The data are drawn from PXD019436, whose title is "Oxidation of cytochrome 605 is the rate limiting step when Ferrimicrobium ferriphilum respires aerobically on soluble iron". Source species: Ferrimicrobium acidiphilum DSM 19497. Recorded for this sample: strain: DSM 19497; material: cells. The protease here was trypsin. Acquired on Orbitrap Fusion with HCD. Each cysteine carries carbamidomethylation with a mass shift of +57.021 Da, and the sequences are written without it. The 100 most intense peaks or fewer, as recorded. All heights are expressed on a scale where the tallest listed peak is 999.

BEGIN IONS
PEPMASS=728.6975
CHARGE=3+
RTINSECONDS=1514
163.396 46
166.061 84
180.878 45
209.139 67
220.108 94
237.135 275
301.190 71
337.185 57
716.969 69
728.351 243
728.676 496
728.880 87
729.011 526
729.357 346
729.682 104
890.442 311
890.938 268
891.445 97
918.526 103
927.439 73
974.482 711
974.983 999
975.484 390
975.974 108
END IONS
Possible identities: {"VHPAPMETCGSVASLDKVTGK": 0.60}
Interpreted peaks: 918.526 [y(9)], 890.442 [y(17) 2+], 974.482 [y(19) 2+], 237.135 [b(2)], 209.139 [a(2)], 890.938 [y(17) 2+ isotope], 891.445 [y(17) 2+ 2nd isotope], 974.983 [y(19) 2+ isotope], 975.484 [y(19) 2+ 2nd isotope]